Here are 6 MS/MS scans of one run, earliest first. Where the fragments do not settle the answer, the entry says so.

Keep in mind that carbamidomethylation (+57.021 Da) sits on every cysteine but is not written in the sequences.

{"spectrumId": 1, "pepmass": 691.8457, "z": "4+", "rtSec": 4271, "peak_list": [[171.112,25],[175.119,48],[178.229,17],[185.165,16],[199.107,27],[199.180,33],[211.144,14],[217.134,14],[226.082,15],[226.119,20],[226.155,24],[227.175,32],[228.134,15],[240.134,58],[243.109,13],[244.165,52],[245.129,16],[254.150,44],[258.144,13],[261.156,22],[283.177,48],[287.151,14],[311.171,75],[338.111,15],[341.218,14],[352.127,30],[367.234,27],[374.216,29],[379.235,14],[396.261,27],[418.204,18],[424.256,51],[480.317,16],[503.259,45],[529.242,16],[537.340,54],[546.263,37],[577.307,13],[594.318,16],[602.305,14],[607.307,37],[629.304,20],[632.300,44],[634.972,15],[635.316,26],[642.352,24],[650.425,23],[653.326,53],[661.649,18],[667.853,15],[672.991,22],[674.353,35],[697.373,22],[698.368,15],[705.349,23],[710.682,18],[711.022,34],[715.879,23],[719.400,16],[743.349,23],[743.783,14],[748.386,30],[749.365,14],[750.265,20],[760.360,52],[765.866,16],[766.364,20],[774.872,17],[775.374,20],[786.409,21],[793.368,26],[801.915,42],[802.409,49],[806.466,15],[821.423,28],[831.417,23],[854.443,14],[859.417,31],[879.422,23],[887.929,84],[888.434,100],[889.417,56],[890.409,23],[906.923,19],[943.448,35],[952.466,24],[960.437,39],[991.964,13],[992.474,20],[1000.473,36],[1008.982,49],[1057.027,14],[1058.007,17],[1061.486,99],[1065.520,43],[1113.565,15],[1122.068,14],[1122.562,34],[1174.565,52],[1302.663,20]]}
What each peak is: 175.119 is y1 +R | 374.216 is y3 +AQ | 503.259 is y4 +E | 632.300 is y5 +E | 760.360 is y6 +Q | 960.437 is y8 +AE | 1061.486 is y9 +T | 1174.565 is y10 +I | 1302.663 is y11 +K | 715.879 is y12^2+ +K | 801.915 is y14^2+ +GD | 859.417 is y15^2+ +N[+0.9840] | 887.929 is y16^2+ +G | 634.972 is y17^3+ +Q | 1008.982 is y18^2+ +N | 672.991 is y18^3+ | 1065.520 is y19^2+ +L | 710.682 is y19^3+ | 1122.068 is y20^2+ +L | 171.112 is b2 +GI | 338.111 is b3 +S[+79.9663] | 635.316 is b6 +ALL | 748.386 is b7 +L | 602.305 is b17^3+ | 879.422 is y16-NH3^2+ | 943.448 is y17-NH3^2+ | 1000.473 is y18-NH3^2+ | 1057.027 is y19-NH3^2+ | 1113.565 is y20-NH3^2+ | 240.134 is b3-H3PO4 | 311.171 is b4-H3PO4 | 424.256 is b5-H3PO4 | 537.340 is b6-H3PO4 | 650.425 is b7-H3PO4 | 1122.562 is b21-H2O^2+ | 199.180 is internal-LL-CO | 227.175 is internal-LL | 228.134 is internal-LN | 243.109 is internal-NQ | 341.218 is internal-LLN | 352.127 is internal-IS[+79.9663]A | 711.022 is y19^3+ 13C | 888.434 is y16^2+ 13C
Candidate sequences:
1) GIS[+79.9663]ALLLNQGN[+0.9840]GDKKITAEQEEAQR (0.90)

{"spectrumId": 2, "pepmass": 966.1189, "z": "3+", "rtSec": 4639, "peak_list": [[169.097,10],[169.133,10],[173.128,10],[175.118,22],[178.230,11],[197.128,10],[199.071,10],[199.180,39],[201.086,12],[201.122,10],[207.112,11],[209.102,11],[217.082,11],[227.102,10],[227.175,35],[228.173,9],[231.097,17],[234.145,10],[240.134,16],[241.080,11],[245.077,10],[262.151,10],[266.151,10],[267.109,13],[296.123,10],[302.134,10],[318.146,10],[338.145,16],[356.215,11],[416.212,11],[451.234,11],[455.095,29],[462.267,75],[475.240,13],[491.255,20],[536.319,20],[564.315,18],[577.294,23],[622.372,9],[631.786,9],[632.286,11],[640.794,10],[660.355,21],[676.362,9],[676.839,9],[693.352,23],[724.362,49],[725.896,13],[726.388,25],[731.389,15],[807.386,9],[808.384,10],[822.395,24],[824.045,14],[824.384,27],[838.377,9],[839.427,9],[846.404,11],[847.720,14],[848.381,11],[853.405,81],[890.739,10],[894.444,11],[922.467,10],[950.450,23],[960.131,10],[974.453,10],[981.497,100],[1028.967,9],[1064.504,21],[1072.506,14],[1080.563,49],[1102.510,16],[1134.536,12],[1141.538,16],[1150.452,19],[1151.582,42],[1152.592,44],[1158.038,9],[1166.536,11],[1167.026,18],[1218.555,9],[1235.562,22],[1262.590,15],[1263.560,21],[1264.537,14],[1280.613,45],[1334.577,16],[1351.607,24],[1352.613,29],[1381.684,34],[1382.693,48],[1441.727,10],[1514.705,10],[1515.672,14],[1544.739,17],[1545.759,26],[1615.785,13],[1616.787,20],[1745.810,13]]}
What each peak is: -
Candidate sequences: unassigned

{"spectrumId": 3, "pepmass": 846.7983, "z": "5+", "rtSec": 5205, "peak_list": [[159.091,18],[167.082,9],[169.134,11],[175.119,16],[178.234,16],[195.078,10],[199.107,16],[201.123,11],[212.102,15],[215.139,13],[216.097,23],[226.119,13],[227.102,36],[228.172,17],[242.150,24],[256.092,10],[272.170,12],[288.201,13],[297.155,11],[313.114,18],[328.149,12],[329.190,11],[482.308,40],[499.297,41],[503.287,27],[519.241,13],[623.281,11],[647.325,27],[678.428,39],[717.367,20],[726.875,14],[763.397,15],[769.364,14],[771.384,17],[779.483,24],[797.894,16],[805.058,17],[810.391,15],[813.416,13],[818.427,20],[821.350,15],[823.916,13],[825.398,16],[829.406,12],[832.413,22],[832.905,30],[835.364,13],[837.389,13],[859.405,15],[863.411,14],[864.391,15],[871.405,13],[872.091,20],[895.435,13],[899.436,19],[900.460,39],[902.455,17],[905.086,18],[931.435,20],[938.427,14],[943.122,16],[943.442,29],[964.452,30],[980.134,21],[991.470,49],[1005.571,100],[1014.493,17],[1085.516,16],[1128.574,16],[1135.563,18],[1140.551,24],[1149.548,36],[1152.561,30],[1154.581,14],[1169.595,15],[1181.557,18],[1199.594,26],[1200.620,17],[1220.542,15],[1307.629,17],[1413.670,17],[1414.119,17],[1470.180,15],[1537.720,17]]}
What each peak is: 175.119 is y1 +R | 288.201 is y2 +L | 499.297 is y4 +PN | 717.367 is y6 +SM | 818.427 is y7 +T | 726.875 is y12^2+ | 832.413 is y14^2+ +PN | 837.389 is y21^3+ | 228.172 is b2 +VK | 991.470 is b9 | 964.452 is y8-NH3 | 823.916 is y14-NH3^2+ | 1413.670 is y25-H3PO4^2+ | 810.391 is b8-H2O
Candidate sequences:
1) VKPEATDSYVSQLTAEADDHLQS[+79.9663]PNRDSLYTSMPNLR with an M+1 precursor (0.45)
2) VKPEATDSYVSQLT[+79.9663]AEADDHLQSPNRDSLYTSMPNLR with an M+1 precursor (0.20)
3) VKPEATDSYVS[+79.9663]QLTAEADDHLQSPNRDSLYTSMPNLR with an M+1 precursor (0.15)
These differ only in where the modification sits.

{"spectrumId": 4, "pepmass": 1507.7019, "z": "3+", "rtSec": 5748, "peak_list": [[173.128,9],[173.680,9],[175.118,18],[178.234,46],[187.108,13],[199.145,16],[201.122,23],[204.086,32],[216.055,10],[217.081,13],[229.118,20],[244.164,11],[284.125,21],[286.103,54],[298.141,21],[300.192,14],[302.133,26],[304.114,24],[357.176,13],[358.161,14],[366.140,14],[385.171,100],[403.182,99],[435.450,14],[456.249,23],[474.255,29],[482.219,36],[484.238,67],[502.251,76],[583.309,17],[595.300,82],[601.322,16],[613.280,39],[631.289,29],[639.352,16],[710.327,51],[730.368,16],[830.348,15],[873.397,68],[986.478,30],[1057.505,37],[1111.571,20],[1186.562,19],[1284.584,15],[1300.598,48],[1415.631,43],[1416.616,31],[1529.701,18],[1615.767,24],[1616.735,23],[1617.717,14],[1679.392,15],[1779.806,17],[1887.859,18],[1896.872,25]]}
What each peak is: 175.118 is y1 +R | 482.219 is y3 +CF | 595.300 is y4 +I | 710.327 is y5 +D | 873.397 is y6 +Y | 986.478 is y7 +L | 1057.505 is y8 +A | 1186.562 is y9 +E | 1416.616 is y11 +DN[+0.9840] | 1529.701 is y12 +I | 1616.735 is y13 +S | 1779.806 is y14 +Y | 187.108 is b2 +VS | 302.133 is b3 +D | 403.182 is b4 +T | 502.251 is b5 +V | 601.322 is b6 +V | 730.368 is b7 +E | 1887.859 is y32-NH3^2+ | 284.125 is b3-H2O | 385.171 is b4-H2O | 484.238 is b5-H2O | 583.309 is b6-H2O | 474.255 is a5 | 173.128 is internal-TV-CO | 199.145 is internal-VV | 201.122 is internal-TV | 217.081 is internal-DT | 229.118 is internal-VE | 286.103 is internal-SDT-H2O | 300.192 is internal-TVV | 304.114 is internal-SDT | 456.249 is internal-LVEN
Candidate sequences:
1) VSDTVVEPYNATLSVHQLVENTDETYSIDN[+0.9840]EALYDICFR (0.10)
2) VSDTVVEPYNATLSVHQLVEN[+0.9840]TDETYSIDNEALYDICFR (0.10)
3) VSDTVVEPYN[+0.9840]ATLSVHQLVENTDETYSIDNEALYDICFR (0.10)
These differ only in where the modification sits.

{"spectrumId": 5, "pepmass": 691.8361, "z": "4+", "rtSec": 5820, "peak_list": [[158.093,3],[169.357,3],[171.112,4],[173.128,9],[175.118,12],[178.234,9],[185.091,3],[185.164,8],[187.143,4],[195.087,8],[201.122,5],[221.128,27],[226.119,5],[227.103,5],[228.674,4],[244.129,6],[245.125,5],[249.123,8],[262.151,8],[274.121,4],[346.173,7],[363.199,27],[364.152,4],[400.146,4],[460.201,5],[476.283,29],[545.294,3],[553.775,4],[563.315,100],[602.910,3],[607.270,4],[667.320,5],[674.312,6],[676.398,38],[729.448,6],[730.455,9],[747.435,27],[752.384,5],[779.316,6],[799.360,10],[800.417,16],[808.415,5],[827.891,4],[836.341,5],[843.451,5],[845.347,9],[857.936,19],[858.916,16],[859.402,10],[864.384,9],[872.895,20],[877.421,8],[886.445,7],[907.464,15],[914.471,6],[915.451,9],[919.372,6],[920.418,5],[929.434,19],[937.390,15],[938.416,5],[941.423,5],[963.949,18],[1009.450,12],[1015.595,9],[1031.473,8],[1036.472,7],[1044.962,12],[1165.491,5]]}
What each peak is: 175.118 is y1 +R | 262.151 is y2 +S | 363.199 is y3 +T | 476.283 is y4 +I | 563.315 is y5 +S | 676.398 is y6 +L | 747.435 is y7 +A | 907.464 is y8 +C | 800.417 is y13^2+ | 857.936 is y14^2+ +D | 914.471 is y15^2+ +I | 249.123 is b2 +TF | 364.152 is b3 +D | 607.270 is b5 +KN[+0.9840] | 779.316 is b7 +GD | 836.341 is b8 +G | 937.390 is b9 +T | 1165.491 is b11 +ID | 799.360 is b14^2+ +FRE | 872.895 is b15^2+ +F | 929.434 is b16^2+ +I | 1009.450 is b17^2+ +C | 1044.962 is b18^2+ +A | 158.093 is y1-NH3 | 245.125 is y2-NH3 | 346.173 is y3-NH3 | 919.372 is b9-H2O | 864.384 is b15-NH3^2+ | 221.128 is a2 | 173.128 is internal-LS-CO | 201.122 is internal-LS | 244.129 is internal-DK | 274.121 is internal-IC
Candidate sequences:
1) TFDKN[+0.9840]GDGTIDFREFICALSITSR (0.98)

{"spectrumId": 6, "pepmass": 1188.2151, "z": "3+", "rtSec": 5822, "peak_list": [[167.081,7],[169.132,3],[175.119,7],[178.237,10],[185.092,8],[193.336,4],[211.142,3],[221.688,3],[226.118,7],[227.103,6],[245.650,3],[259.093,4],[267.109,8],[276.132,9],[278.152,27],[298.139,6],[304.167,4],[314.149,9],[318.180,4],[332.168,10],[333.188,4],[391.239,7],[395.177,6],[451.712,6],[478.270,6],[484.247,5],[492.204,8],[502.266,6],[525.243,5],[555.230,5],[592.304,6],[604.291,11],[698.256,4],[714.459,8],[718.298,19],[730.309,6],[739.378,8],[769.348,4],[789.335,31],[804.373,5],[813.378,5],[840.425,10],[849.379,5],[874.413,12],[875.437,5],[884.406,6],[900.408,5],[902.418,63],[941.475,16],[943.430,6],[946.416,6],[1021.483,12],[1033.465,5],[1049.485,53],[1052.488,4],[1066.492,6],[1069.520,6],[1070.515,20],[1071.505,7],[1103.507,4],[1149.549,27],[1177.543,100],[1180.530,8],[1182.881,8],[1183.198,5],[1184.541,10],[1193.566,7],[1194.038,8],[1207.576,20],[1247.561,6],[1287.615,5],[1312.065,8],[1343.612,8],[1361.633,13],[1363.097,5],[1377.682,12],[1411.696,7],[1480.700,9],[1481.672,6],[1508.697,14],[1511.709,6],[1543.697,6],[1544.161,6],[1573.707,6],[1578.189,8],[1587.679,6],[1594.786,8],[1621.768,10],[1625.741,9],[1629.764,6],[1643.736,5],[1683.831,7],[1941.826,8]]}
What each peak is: 278.152 is y2 +MK | 391.239 is y3 +I | 478.270 is y4 +S | 592.304 is y5 +N | 739.378 is y6 +F | 840.425 is y7 +T | 941.475 is y8 +T | 1070.515 is y9 +E | 1207.576 is y10 +H | 604.291 is y10^2+ | 1377.682 is y12 +GI | 1941.826 is y17 | 332.168 is b2 +[+27.9949]-FR | 492.204 is b3 +C | 718.298 is b5 +PE | 789.335 is b6 +A | 902.418 is b7 +L | 451.712 is b7^2+ | 1049.485 is b8 +F | 525.243 is b8^2+ | 1177.543 is b9 +Q | 1361.633 is b11 +PS | 1508.697 is b12 +F | 1621.768 is b13 +L | 1184.541 is y21-H2O^2+ | 884.406 is b7-H2O | 1343.612 is b11-H2O | 1578.189 is b27-NH3^2+ | 1149.549 is a9 | 1480.700 is a12 | 167.081 is internal-PS-H2O | 185.092 is internal-PS | 226.118 is internal-QP | 227.103 is internal-PE | 267.109 is internal-HE | 276.132 is internal-FQ | 298.139 is internal-PEA | 318.180 is internal-FLG | 502.266 is internal-PSFLG
Candidate sequences:
1) [+27.9949]-FRCPEALFQPSFLGMESCGIHETTFNSIMK (0.90)

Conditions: The specimen is from Mus musculus. Experimental condition: strain: C57; material: sensorimotor cortex homogenate; treatment: alpha-synuclein preformed fibrils; time: 3 months post-injection; extract: phosphopeptide enrichment (PolyMAC). Protein digestion was performed with trypsin. Instrument: Orbitrap Fusion Lumos; fragmentation: HCD.